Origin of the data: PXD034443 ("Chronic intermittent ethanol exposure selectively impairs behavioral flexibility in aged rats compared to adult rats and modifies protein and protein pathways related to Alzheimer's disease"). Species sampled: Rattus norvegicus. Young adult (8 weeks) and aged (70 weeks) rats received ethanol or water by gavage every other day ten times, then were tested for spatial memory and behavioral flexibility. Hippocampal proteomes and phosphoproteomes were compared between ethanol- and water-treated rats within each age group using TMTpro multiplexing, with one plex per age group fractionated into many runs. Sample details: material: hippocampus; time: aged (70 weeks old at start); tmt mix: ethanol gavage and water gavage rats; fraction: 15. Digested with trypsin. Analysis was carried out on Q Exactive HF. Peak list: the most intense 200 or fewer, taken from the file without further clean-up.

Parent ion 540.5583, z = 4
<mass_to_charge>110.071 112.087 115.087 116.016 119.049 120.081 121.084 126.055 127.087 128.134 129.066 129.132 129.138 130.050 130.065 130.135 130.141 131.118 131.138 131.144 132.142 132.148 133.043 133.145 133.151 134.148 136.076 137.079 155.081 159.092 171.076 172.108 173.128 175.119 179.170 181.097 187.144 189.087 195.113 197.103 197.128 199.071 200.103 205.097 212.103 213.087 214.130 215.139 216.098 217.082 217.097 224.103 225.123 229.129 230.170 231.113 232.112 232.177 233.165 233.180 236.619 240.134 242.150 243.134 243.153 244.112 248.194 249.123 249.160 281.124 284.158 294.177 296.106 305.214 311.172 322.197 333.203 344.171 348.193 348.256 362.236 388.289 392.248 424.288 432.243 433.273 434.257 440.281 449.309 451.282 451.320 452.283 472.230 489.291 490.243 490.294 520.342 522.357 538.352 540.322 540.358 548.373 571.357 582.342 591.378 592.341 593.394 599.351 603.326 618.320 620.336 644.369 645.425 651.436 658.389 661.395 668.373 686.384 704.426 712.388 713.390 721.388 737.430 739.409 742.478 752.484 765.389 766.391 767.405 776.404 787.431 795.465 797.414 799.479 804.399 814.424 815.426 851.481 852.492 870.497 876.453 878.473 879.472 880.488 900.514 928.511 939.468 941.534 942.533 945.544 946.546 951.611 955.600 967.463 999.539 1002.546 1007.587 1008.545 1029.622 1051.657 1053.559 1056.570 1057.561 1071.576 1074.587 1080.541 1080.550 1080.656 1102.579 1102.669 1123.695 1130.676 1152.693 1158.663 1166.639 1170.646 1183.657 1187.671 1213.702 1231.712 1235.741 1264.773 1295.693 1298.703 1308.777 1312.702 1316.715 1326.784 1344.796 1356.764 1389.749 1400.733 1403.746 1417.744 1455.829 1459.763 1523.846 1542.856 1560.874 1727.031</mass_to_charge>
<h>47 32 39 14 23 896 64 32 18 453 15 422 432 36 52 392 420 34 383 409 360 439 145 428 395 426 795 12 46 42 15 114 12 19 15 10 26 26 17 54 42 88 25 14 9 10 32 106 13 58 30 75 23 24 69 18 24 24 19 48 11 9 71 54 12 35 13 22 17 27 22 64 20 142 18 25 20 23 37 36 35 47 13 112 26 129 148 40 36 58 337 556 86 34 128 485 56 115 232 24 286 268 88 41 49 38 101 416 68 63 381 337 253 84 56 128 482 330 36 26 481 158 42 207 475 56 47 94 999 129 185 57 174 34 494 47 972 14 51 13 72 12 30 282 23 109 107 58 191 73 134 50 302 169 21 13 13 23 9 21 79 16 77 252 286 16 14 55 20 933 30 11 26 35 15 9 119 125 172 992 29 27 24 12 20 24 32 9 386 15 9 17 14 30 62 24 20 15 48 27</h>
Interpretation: [TMTpro]-FFSELEFGRPPPK[TMTpro]
P(correct): 99%
PTMs: a TMTpro tag on the N-terminus and a TMTpro tag on K13 | Elemental formula: C91[13C]14H157N19[15N]4O25 | Monoisotopic mass: 2158.2072 Da | Precursor error: -1.4 ppm | Intensity explained: 56% | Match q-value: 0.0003 | Neutral mass: 2158.204 Da
Fragment ions: 451.320 y1; 548.373 y2; 645.425 y3; 742.478 y4; 955.600 y6; 1102.669 y7; 1231.712 y8; 1344.796 y9; 737.430 y10^2+; 1560.874 y11; 452.283 b1; 599.351 b2; 686.384 b3; 815.426 b4; 928.511 b5; 1057.561 b6; 1417.744 b9; 1213.702 y8-H2O; 1326.784 y9-H2O; 1455.829 y10-H2O; 1542.856 y11-H2O; 668.373 b3-H2O; 797.414 b4-H2O; 424.288 a1; 571.357 a2; 658.389 a3; 787.431 a4; 900.514 a5; 1389.749 a9; 189.087 int SE-CO; 195.113 int PP; 199.071 int SE-H2O; 205.097 int FG; 214.130 int GR; 215.139 int EL-CO; 217.082 int SE; 225.123 int EL-H2O; 243.134 int EL; 490.243 int EFGR; 112.087 immonium R-NH3; 120.081 immonium F; 305.214 whole tag; 128.134 reporter ion; 129.132 reporter ion; 129.138 reporter ion; 130.135 reporter ion; 130.141 reporter ion; 131.138 reporter ion; 131.144 reporter ion; 132.142 reporter ion; 132.148 reporter ion; 133.145 reporter ion; 133.151 reporter ion; 134.148 reporter ion; 121.084 immonium F 13C